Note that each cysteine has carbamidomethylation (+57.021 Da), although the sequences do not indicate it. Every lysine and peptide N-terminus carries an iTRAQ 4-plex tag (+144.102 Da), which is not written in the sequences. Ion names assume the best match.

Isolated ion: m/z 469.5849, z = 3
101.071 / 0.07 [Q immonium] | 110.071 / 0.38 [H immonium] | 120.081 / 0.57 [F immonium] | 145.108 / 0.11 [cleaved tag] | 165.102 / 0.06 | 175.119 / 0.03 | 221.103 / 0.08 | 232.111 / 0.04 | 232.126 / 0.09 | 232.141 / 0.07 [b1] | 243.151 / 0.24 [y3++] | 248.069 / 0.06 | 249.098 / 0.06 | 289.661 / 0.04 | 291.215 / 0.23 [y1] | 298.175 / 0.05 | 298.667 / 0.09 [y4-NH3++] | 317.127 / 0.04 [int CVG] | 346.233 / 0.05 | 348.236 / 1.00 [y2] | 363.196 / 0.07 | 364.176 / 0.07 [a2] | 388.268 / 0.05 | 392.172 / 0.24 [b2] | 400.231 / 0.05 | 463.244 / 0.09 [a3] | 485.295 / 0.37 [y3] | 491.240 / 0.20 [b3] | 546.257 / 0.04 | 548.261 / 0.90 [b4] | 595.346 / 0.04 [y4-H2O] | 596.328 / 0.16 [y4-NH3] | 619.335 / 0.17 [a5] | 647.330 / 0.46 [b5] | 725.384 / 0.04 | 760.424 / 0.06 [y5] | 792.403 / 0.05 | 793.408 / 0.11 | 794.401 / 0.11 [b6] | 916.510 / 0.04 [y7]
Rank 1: SCVGVFQHGK, 99%
Modified residues: only the fixed ones
Molecular formula: C56[13C]6H99N17[15N]2O16S
Calculated mass: 1405.7380 Da
Precursor error: -3.6 ppm
Bonds covered: 9 of 9
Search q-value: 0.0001
Neutral mass: 1405.733 Da
Termini: one end was not made by the enzyme

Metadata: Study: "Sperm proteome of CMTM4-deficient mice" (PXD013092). The sample analysed here came from Mus musculus. Experimental condition: material: sperm; itraq mix: Cmtm4 knockout and wild type. Proteolytic enzyme: trypsin. Instrument = Q Exactive.